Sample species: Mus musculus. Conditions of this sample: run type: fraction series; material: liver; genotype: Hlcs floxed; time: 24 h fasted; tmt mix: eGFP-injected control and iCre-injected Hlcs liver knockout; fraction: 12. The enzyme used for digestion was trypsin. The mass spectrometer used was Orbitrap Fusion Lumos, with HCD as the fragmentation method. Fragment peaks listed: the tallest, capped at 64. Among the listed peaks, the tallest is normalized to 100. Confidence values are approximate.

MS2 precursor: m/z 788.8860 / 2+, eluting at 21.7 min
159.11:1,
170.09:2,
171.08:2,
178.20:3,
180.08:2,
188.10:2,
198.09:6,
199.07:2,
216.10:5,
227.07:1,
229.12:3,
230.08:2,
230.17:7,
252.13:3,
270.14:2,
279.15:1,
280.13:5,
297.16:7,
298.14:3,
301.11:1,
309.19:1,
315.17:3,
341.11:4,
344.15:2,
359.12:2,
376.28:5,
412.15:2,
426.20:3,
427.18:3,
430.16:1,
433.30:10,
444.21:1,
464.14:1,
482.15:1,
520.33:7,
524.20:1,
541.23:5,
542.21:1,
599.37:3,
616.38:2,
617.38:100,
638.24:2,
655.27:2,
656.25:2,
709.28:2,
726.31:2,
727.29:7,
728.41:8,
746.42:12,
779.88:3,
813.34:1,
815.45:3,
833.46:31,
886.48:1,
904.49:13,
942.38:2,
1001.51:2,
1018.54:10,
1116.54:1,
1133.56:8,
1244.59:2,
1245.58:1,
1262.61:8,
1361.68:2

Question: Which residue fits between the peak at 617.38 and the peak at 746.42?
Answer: Observed 129.04, residue mass 129.04, matched to glutamate (E).

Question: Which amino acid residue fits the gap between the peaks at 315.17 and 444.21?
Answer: The separation is 129.04, consistent with glutamate (E) at residue mass 129.04.

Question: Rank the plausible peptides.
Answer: QSVEDNASEPSGK(+229.16) (confidence 99%)

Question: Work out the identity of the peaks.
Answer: 617.38: y(4); 833.46: y(6); 904.49: y(7); 746.42: y(5); 433.30: y(2); 1018.54: y(8); 1133.56: y(9); 1262.61: y(10); 728.41: y(5)-18; 727.29: b(7)-17; 520.33: y(3); 230.17: whole tag; 297.16: b(3)-18; 198.09: b(2)-18; 541.23: b(5)-18; 376.28: y(1); 216.10: b(2); 341.11: internal EDN-18; 426.20: b(4)-18; 315.17: b(3); 779.88: prec-18^2; 298.14: b(3)-17; 599.37: y(4)-18; 815.45: y(6)-18; 229.12: internal VE; 427.18: b(4)-17; 656.25: b(6)-17; 655.27: b(6)-18; 726.31: b(7)-18; 359.12: internal EDN; 1244.59: y(10)-18; 199.07: b(2)-17; 344.15: internal VED; 1361.68: y(11); 1001.51: y(8)-17; 188.10: a(2); 942.38: b(9)-18; 230.08: internal DN; 542.21: b(5)-17; 886.48: y(7)-18; 430.16: internal EDNA; 301.11: internal DNA; 1245.58: y(10)-17; 1116.54: y(9)-17; 444.21: b(4); 813.34: b(8)-18

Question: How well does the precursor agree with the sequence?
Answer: Theory gives m/z 788.8862; the error is then -0.3 ppm.